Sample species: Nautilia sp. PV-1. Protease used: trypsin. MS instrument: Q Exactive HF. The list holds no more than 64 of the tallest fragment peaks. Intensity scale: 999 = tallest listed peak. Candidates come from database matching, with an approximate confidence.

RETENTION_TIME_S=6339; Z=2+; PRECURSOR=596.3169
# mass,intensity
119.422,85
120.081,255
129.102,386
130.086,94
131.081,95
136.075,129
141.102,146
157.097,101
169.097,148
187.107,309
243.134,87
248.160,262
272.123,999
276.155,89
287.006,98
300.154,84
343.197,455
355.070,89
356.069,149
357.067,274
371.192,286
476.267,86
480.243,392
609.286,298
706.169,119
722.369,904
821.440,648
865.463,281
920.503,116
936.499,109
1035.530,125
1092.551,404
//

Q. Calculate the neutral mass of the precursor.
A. Neutral mass = 2 × (m/z − 1.00728) = 1190.619 Da.

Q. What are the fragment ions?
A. 276.155 -> y2+ +EK; 480.243 -> y4+ +GF; 609.286 -> y5+ +E; 722.369 -> y6+ +L; 821.440 -> y7+ +V; 920.503 -> y8+ +V; 1035.530 -> y9+ +D; 1092.551 -> y10+ +G; 157.097 -> b2+ +VG; 272.123 -> b3+ +D; 371.192 -> b4+ +V; 130.086 -> y1-NH3+; 129.102 -> a2+; 343.197 -> a4+; 243.134 -> internal-LE; 300.154 -> internal-LEG; 120.081 -> immonium F

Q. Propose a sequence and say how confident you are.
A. VGDVVLEGFEK
Chance of being right: 99%
Alternatives: none